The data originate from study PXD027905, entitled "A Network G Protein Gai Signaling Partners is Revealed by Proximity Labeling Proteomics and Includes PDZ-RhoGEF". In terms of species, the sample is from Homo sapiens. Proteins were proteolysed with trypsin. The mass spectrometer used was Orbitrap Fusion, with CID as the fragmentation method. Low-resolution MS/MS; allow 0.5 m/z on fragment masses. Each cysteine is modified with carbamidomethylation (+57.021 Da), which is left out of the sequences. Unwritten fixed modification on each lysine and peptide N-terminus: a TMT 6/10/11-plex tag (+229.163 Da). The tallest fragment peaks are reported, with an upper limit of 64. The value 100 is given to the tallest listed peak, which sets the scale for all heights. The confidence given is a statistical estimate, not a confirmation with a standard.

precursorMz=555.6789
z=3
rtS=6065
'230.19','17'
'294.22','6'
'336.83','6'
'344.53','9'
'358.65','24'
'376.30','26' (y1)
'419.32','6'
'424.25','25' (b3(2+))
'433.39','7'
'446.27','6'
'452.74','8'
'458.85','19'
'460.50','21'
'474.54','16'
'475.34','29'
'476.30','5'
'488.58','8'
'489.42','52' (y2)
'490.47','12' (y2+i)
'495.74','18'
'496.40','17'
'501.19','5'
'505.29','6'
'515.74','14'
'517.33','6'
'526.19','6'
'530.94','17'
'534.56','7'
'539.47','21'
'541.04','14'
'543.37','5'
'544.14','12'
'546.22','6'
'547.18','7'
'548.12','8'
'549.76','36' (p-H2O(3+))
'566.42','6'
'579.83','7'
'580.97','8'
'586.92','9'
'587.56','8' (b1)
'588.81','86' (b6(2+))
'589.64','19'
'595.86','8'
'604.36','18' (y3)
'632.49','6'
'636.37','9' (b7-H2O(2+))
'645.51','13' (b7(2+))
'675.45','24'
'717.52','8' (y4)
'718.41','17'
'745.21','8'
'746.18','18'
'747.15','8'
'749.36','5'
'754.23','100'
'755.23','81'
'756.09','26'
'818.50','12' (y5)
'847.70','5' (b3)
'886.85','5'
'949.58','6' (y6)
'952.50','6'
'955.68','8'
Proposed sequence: KEMTLDLK
Confidence in the match: near certain, 99%
Mass error: -0.1 ppm | Matched intensity: 30% | Protein: Transport and Golgi organization protein 1 homolog (MIA3, Q5JRA6) | Neutral mass: 1664.015 Da | Order taken from the database: none